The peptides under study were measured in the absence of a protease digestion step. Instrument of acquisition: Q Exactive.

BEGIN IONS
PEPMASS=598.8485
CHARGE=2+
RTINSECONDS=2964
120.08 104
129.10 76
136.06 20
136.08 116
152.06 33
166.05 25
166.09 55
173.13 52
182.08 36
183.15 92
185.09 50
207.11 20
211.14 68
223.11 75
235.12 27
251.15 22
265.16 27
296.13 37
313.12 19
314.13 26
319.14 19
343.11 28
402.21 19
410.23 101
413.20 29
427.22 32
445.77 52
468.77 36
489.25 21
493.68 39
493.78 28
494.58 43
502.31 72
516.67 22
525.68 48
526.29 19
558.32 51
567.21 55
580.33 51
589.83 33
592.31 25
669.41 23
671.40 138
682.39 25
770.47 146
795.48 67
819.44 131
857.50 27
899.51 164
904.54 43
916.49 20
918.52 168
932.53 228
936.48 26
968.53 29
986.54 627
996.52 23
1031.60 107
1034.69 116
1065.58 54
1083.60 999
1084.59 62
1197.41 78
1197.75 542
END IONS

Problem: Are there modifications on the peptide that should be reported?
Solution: No.

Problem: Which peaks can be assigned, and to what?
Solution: 166.09: y1 +F, 265.16: y2 +V, 402.21: y3 +H, 558.32: y4 +R, 671.40: y5 +L, 770.47: y6 +V, 899.51: y7 +E, 986.54: y8 +S, 493.78: y8++, 1083.60: y9 +P, 211.14: b2 +LP, 427.22: b4 +SE, 526.29: b5 +V, 795.48: b7 +LR, 932.53: b8 +H, 1031.60: b9 +V, 968.53: y8-H2O, 1065.58: y9-H2O, 183.15: a2, 904.54: a8, 185.09: int(PS), 296.13: int(PSE-H2O), 314.13: int(PSE), 413.20: int(PSEV), 682.39: int(PSEVLR)

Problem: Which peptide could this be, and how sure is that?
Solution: LPSEVLRHVF
Conf.: 0.99

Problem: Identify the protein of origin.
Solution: F-box DNA helicase 1 (FBH1, Q8NFZ0), residues 215 to 224.

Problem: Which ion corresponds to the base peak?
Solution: You are looking at y9 at m/z 1083.60, which corresponds to the last 9 residues (PSEVLRHVF), charge 1+.

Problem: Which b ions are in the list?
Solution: b2, b4, b5, b7, b8 and b9.